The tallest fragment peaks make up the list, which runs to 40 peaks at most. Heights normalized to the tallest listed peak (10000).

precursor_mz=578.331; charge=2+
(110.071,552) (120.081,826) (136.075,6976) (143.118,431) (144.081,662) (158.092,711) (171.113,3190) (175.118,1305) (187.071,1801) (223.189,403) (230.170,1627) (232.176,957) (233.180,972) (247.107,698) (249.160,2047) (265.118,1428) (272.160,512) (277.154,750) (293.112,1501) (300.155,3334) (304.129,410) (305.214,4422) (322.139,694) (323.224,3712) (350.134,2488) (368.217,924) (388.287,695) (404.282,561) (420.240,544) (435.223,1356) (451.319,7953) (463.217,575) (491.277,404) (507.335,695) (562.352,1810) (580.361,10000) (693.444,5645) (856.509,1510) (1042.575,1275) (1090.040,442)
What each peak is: 451.319 is y1 +K(tmtpro) | 580.361 is y2 +E | 693.444 is y3 +L | 856.509 is y4 +Y | 1042.575 is y6 +GE | 171.113 is b2 +IG | 300.155 is b3 +E | 463.217 is b4 +Y | 562.352 is y2-18 | 420.240 is y4-17^2 | 143.118 is a2 | 272.160 is a3 | 435.223 is a4 | 187.071 is int(GE) | 249.160 is int(YL-28) | 265.118 is int(EY-28) | 277.154 is int(YL) | 293.112 is int(EY) | 350.134 is int(GEY) | 136.075 is imm(Y) | 305.214 is whole tag
Sequence: IGEYLEK(tmtpro) (prob. 99%)
PTMs: a TMTpro tag on K7; Formula: C47[13C]7H87N9[15N]2O16; Monoisotopic mass: 1154.6508 Da; Source protein: Cullin-associated NEDD8-dissociated protein 1 (CAND1, Q86VP6); Species: Homo sapiens; Order taken from the database: none

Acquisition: Species sampled: Homo sapiens. Cleaved with trypsin. Precursors were fragmented using HCD; instrument: Orbitrap Exploris 480.